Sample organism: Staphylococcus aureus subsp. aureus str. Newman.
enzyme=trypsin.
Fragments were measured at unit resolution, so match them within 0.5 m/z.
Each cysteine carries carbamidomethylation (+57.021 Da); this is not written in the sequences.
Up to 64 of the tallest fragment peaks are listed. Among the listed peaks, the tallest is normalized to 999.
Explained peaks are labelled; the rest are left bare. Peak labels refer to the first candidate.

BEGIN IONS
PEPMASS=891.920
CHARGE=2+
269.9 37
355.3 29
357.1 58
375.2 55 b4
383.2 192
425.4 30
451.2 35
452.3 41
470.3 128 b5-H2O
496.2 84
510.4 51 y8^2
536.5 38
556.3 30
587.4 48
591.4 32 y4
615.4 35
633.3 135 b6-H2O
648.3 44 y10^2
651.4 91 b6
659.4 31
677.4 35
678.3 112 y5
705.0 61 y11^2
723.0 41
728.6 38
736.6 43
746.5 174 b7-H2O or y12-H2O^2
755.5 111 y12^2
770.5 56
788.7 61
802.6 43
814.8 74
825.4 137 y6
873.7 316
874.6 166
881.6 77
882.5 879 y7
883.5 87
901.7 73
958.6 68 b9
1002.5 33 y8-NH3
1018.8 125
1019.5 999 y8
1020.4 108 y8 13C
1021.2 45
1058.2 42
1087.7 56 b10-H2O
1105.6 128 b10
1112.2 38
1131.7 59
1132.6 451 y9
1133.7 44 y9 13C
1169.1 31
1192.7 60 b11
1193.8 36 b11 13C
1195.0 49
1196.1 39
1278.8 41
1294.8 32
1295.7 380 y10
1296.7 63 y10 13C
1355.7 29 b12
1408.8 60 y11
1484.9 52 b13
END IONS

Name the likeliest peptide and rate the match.
1. SGETIYIHGFSYENR[Label:13C(6)15N(4)] (firm)

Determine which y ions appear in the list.
y4, y5, y6, y7, y8, y9, y10, y11 and y12.